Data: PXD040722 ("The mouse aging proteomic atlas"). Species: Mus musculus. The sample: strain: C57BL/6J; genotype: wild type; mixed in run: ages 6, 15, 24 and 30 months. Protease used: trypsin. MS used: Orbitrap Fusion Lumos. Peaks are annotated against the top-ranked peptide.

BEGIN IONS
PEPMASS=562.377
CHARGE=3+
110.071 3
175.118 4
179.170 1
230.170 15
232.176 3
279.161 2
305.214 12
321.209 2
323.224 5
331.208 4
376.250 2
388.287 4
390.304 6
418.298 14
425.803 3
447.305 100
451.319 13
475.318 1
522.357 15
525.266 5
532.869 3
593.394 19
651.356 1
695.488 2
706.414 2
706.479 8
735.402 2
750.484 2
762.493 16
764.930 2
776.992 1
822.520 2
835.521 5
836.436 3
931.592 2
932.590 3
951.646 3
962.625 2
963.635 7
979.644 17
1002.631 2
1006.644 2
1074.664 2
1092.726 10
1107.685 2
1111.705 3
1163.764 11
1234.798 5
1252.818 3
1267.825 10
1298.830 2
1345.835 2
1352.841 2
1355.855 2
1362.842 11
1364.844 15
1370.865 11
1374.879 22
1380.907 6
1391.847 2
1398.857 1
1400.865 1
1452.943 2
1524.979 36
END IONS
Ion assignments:
451.319,y1 +K[TMTpro]
522.357,y2 +A
593.394,y3 +A
706.479,y4 +I
835.521,y5 +E
1267.825,y6 +K[TMTpro]
418.298,b1 +[TMTpro]-I
425.803,b2²⁺ +K[TMTpro]
979.644,b3 +E
1092.726,b4 +I
1163.764,b5 +A
1234.798,b6 +A
962.625,b3-NH3
390.304,a1
951.646,a3
305.214,intact tag
Best match: [TMTpro]-IK[TMTpro]EIAAK[TMTpro]
Posterior probability: 50%
Next best: [TMTpro]-LK[TMTpro]EIAAK[TMTpro] - 50%
Leucine and isoleucine cannot be told apart here.
Measured neutral mass: 1684.109 Da